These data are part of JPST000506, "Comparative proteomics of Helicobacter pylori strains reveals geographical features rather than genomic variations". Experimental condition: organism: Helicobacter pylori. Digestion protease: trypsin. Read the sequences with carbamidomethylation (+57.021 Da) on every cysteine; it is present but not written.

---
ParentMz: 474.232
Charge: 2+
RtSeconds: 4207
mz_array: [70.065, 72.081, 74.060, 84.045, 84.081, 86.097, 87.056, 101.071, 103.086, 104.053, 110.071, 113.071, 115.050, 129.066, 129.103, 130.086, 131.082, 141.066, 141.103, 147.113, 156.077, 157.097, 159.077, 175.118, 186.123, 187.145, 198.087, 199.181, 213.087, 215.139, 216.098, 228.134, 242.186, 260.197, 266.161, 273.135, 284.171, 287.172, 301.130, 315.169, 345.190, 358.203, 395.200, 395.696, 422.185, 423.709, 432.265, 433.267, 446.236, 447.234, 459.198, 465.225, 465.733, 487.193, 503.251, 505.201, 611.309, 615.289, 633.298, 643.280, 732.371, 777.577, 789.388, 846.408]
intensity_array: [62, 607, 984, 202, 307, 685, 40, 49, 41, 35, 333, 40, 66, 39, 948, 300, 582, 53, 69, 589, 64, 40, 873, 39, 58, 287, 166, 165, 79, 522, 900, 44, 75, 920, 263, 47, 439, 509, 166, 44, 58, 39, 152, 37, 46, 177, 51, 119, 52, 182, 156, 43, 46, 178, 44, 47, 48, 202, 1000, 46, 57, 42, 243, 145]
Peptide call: TGGVGEYHK
Assignment confidence: firm
PTMs: none
Molecular formula: C41H62N12O14
Calculated mass: 946.4508 Da
Matched intensity: 73%
Cleavages seen: 7 of 8
Neutral mass: 946.449 Da
Order not shown by the fragments: G5-E6
Explained peaks: [(147.11, "y1"), (284.17, "y2"), (447.23, "y3"), (633.30, "y5"), (732.37, "y6"), (789.39, "y7"), (395.20, "y7++"), (846.41, "y8"), (423.71, "y8++"), (159.08, "b2"), (216.10, "b3"), (315.17, "b4"), (129.10, "y1-H2O"), (130.09, "y1-NH3"), (266.16, "y2-H2O"), (615.29, "y5-H2O"), (141.07, "b2-H2O"), (198.09, "b3-H2O"), (74.06, "a1"), (131.08, "a2"), (287.17, "a4"), (465.23, "prec-H2O++"), (87.06, "GG-CO internal"), (115.05, "GG internal"), (157.10, "GV internal"), (273.14, "YH-CO internal"), (301.13, "YH internal"), (487.19, "GEYH internal"), (72.08, "imm(V)"), (84.05, "imm(E-H2O)"), (84.08, "imm(K-NH3)"), (110.07, "imm(H)")]